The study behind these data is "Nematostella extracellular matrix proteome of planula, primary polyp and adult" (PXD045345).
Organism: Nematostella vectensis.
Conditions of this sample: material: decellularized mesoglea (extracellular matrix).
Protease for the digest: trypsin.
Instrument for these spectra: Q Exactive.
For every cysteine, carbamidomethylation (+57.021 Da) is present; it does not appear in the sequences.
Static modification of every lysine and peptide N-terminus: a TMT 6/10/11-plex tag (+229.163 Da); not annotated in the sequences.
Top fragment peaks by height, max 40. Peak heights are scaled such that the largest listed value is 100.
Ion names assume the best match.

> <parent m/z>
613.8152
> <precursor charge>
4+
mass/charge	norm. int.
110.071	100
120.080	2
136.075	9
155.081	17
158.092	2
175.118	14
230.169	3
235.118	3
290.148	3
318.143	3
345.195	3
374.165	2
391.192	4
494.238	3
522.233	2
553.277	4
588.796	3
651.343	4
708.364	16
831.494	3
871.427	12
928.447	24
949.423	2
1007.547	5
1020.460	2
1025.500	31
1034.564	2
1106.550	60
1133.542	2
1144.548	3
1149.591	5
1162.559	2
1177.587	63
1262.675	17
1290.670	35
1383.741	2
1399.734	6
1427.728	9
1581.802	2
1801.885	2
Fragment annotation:
175.118: y(1) +R
391.192: y(3) +SE
651.343: y(5) +FL
708.364: y(6) +G
871.427: y(7) +Y
928.447: y(8) +G
1025.500: y(9) +P
1162.559: y(10) +H
345.195: b(1) +D
831.494: b(3) +KE
1106.550: b(5) +CD
1177.587: b(6) +A
1290.670: b(7) +I
1427.728: b(8) +H
1581.802: b(10) +PG
1801.885: b(12) +YG
158.092: y(1)-NH3
374.165: y(3)-NH3
1144.548: y(10)-H2O
1149.591: a(6)
1262.675: a(7)
1399.734: a(8)
155.081: int. PG
235.118: int. HP
318.143: int. PGY
522.233: int. PGYGF
110.071: Imm-H
120.080: Imm-F
136.075: Imm-Y
230.169: cleaved tag
Likeliest peptide: DKECDAIHPGYGFLSER
Chance of being right: 0.99
PTMs: only the fixed ones
Chemical formula: C102[13C]8H168N26[15N]2O33S
Error: +2.4 ppm
Intensity explained: 95%
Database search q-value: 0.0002
Protein's organism: Nematostella vectensis
Residues the ladder does not order: K2-E3, C4-D5, F13-L14, S15-E16